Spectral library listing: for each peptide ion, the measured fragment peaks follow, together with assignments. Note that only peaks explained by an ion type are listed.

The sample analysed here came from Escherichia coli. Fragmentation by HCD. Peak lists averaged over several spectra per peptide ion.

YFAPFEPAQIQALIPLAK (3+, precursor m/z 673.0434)
147.113   11 "y1",
199.181   5 "int. LI-CO",
200.140   3 "y2-H2O",
201.123   5 "y2-NH3",
217.134   12 "int. PF-CO",
218.151   16 "y2",
227.176   3 "int. LI",
245.129   16 "int. PF",
282.181   13 "int. PLA",
283.144   45 "a2",
297.156   30 "int. PAQ",
311.139   35 "b2",
382.176   11 "b3",
383.186   3 "b3 isotope",
410.237   6 "int. PAQI",
428.287   100 "y4",
538.302   6 "int. PAQIQ",
541.371   14 "y5",
609.337   4 "int. PAQIQA",
631.898   4 "y12 2+",
654.455   17 "y6",
670.317   10 "int. PFEPAQ",
725.492   34 "y7",
727.356   5 "a6",
755.339   22 "b6",
836.529   12 "y8-NH3",
853.552   20 "y8",
923.434   4 "b8",
966.637   10 "y9",
1051.488   10 "b9",
1262.787   6 "y12"
Probability: 99%

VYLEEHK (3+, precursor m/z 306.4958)
72.081   100 "immonium V",
74.061   5 "y1 2+",
84.045   5 "immonium E-H2O",
84.081   23 "immonium K-NH3",
86.097   53 "immonium L/I",
101.108   1 "immonium K",
102.055   4 "immonium E",
110.072   21 "immonium H",
129.102   13 "y1-H2O",
130.087   6 "y1-NH3",
136.076   100 "immonium Y",
147.113   7 "y1",
215.139   4 "int. LE-CO",
235.144   8 "a2",
243.134   2 "int. LE",
249.099   4 "int. EH-H2O",
249.160   22 "int. YL-CO",
262.627   1 "y4-H2O 2+",
263.139   1 "b2",
266.161   7 "y2-H2O",
267.109   5 "int. EH",
277.155   3 "int. YL",
284.172   14 "y2",
328.174   4 "y5 2+",
378.141   4 "int. EEH-H2O",
395.205   9 "y3-H2O",
396.152   7 "int. EEH",
409.707   1 "y6 2+",
413.215   4 "y3",
509.236   2 "int. LEEH",
524.247   8 "y4-H2O",
542.257   14 "y4",
637.330   1 "y5-H2O",
655.341   9 "y5"
Probability: 99%

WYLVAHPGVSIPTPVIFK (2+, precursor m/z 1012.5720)
147.113   48 "y1",
159.092   22 "immonium W",
294.181   94 "y2",
322.155   40 "a2",
350.150   57 "b2",
407.266   43 "y3",
463.234   49 "b3",
562.302   24 "b4",
603.387   44 "y5",
742.396   42 "a6",
770.408   72 "b6",
801.496   76 "y7",
1023.528   24 "b9",
1024.535   30 "b9 isotope",
1110.570   23 "b10",
1223.675   47 "b11",
1224.663   62 "b11 isotope",
1254.754   100 "y12"
Probability: 99%

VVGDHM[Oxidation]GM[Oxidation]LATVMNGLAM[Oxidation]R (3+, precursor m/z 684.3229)
104.053   13 "immonium M",
110.072   30 "immonium H",
143.118   15 "int. GL-CO",
171.113   19 "int. GL",
171.149   64 "a2",
173.129   25 "int. TV-CO",
175.119   53 "y1",
199.144   35 "b2",
201.123   35 "int. TV",
393.191   27 "y3",
430.175   29 "b8 2+",
486.716   22 "b9 2+",
499.299   23 "y5-CH4SO",
508.244   19 "b5",
563.297   47 "y5",
563.753   62 "b11-H2O 2+",
572.761   23 "b11 2+",
613.346   52 "y6-CH4SO",
677.339   81 "y6",
744.383   68 "y7-CH4SO",
808.381   100 "y7",
843.449   20 "y8-CH4SO",
859.341   27 "b8",
907.445   28 "y8",
908.436   17 "b9-CH4SO",
944.492   33 "y9-CH4SO",
1008.496   45 "y9",
1043.460   17 "b10",
1126.503   30 "b11-H2O"
Probability: 99%

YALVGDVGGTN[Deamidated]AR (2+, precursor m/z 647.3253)
112.087   5 "immonium R-NH3",
129.102   25 "int. VG-CO",
136.076   52 "immonium Y",
141.066   2 "int. GT-H2O",
157.097   4 "int. VG",
157.134   7 "int. AL-CO",
158.092   6 "y1-NH3",
159.077   3 "int. GT",
175.119   32 "y1",
185.129   8 "int. AL",
185.165   23 "int. LV-CO",
187.071   3 "int. N[Deamidated]A",
207.113   42 "a2",
213.160   8 "int. LV",
235.108   86 "b2",
246.156   100 "y2",
343.171   4 "y3-H2O",
344.157   5 "y3-NH3",
348.192   25 "b3",
361.183   7 "y3",
519.254   4 "y5",
576.274   19 "y6",
675.343   24 "y7",
790.372   7 "y8",
847.392   47 "y9",
946.459   22 "y10",
1059.548   7 "y11"
Probability: 99%

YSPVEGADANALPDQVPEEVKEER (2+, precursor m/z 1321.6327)
304.161   7 "y2",
330.145   3 "b3-H2O",
383.192   3 "int. PVEG",
413.203   2 "int. SPVE",
419.228   2 "a4",
433.204   6 "y3",
447.224   3 "b4",
561.299   8 "y4",
576.266   3 "b5",
660.368   7 "y5",
686.315   2 "b7-H2O",
704.325   4 "b7",
789.409   4 "y6",
801.343   2 "b8-H2O",
819.352   5 "b8",
872.378   2 "b9-H2O",
890.390   4 "b9",
998.484   2 "y8-NH3",
1004.433   3 "b10",
1015.505   60 "y8",
1025.490   3 "y19-NH3 2+",
1034.003   4 "y19 2+",
1057.461   3 "b11-H2O",
1058.447   6 "b11-NH3",
1075.469   11 "b11",
1114.574   8 "y9",
1160.558   2 "a12",
1170.541   5 "b12-H2O",
1171.534   7 "b12-NH3",
1188.558   16 "b12",
1196.592   17 "y22 2+",
1225.609   5 "y10-NH3",
1242.627   22 "y10",
1312.634   6 "precursor-H2O 2+",
1357.656   3 "y11",
1436.706   2 "y12-H2O",
1437.693   4 "y12-NH3",
1454.713   100 "y12",
1567.800   16 "y13",
1627.765   4 "b16",
1638.833   10 "y14",
1752.874   8 "y15",
1823.920   9 "y16",
1938.941   6 "y17",
2066.998   5 "y19"
Probability: 99%